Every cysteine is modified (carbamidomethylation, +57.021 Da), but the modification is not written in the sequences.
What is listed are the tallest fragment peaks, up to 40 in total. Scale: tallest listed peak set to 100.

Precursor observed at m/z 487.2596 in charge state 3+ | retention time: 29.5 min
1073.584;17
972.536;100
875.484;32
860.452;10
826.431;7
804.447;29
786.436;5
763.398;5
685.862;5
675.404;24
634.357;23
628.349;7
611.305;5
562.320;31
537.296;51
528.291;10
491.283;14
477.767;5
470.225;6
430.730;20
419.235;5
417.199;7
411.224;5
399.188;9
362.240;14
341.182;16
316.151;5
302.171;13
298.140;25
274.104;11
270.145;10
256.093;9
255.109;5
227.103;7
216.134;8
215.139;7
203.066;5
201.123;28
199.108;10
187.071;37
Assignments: 187.071 (b2), 199.108 (internal-TP), 201.123 (internal-SL), 203.066 (internal-DS), 215.139 (internal-LT), 216.134 (internal-SK), 256.093 (b3-H2O), 270.145 (internal-TPA), 274.104 (b3), 298.140 (internal-PAE), 302.171 (internal-SLT), 316.151 (internal-DSL), 362.240 (y3), 399.188 (internal-TPAE), 411.224 (internal-PAEL), 417.199 (internal-DSLT), 470.225 (b5-H2O), 477.767 (y9-H2O^2), 491.283 (y4), 528.291 (y10-H2O^2), 537.296 (y10^2), 562.320 (y5), 611.305 (internal-PAELAE), 628.349 (y12-H2O^2), 675.404 (y6), 685.862 (y13-H2O^2), 786.436 (y7-H2O), 804.447 (y7), 875.484 (y8), 972.536 (y9), 1073.584 (y10)
First choice: ADSLTPAELAESKK
Certainty: firm
Competing matches: none
PTMs: none; Chemical formula: C62H106N16O24; Error: +0.3 ppm; Bonds covered: 10 of 13; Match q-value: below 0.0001

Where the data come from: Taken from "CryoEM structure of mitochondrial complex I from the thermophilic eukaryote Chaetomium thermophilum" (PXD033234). Species: Thermochaetoides thermophila. The sample: material: purified mitochondrial complex I. Digestion: trypsin. The fragmentation method was HCD, and the measurements were made on Orbitrap Fusion Lumos.